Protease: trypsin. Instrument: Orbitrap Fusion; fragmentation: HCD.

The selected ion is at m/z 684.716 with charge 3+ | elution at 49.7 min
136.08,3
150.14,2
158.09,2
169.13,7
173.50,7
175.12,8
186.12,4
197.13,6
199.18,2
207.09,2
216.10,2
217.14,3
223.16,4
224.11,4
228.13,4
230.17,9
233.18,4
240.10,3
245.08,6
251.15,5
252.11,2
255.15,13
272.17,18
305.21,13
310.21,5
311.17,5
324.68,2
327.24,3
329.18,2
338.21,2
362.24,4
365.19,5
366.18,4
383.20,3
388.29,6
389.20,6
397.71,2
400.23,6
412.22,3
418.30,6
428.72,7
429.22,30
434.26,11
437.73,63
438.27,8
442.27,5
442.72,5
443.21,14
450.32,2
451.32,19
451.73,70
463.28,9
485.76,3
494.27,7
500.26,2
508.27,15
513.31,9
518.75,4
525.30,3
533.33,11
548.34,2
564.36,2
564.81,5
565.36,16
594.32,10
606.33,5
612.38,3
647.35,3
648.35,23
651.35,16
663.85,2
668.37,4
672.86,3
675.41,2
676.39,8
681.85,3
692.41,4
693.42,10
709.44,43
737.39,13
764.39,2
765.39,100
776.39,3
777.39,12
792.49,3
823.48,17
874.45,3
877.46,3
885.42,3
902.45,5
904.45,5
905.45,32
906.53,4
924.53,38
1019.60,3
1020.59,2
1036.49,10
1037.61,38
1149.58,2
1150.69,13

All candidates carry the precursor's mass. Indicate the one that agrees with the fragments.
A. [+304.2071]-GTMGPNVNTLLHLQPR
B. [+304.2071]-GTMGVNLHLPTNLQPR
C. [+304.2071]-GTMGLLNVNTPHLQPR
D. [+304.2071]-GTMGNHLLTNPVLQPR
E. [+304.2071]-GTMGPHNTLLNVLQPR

Option D: [+304.2071]-GTMGNHLLTNPVLQPR.

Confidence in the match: 99%
Interpreted peaks:
mz,ion
765.39,b5
451.73,b6++
709.44,y6
924.53,y8
1037.61,y9
272.17,y2
823.48,y7
651.35,b4
508.27,b7++
443.21,b6-NH3++
1150.69,y10
255.15,y2-NH3
305.21,cleaved tag
737.39,a5
594.32,b3
463.28,b2
513.31,y4
438.27,int(PVLQ)
175.12,y1
169.13,int(PV-CO)
197.13,int(PV)
400.23,y3
251.15,int(HL)
442.72,b6-H2O++
310.21,int(PVL)
902.45,b6
606.33,b9-H2O++
564.81,b8++
365.19,int(NHL)
311.17,int(NPV)
223.16,int(HL-CO)
692.41,y6-NH3
224.11,int(NH-CO)
362.24,b1
412.22,int(TNPV)
1019.60,y9-H2O
612.38,y5
383.20,y3-NH3
874.45,a6
885.42,b6-NH3
158.09,y1-NH3
1020.59,y9-NH3
329.18,int(LTN)
216.10,int(TN)
663.85,b10-NH3++
252.11,int(NH)
Probably co-isolated: [+304.2071]-EVDEQMLNVQNK[+304.2071], charge 3, m/z 685.71; its peaks: y1 451.32, b2 533.33, y2 565.36, b3 648.35, y3 693.42, b4 777.39, y4 792.49, b5 905.45, y5 906.53, b6 1036.49, b7 1149.58